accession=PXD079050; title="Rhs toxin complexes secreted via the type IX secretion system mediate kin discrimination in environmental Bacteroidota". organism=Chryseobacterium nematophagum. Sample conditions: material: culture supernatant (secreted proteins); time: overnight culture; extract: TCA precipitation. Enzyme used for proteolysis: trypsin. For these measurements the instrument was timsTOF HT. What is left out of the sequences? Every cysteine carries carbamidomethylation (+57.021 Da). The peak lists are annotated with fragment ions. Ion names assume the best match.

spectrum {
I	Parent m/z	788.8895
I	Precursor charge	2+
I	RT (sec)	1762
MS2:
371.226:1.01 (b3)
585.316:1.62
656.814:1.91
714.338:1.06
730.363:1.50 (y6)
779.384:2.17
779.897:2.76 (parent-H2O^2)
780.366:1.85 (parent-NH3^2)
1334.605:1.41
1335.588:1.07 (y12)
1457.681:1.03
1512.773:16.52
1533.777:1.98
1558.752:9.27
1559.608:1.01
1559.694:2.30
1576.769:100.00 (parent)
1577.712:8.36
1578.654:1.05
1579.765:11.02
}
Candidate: KIEGSANM(+15.99)YSFSVK 60%
Observed mass: 1575.764 Da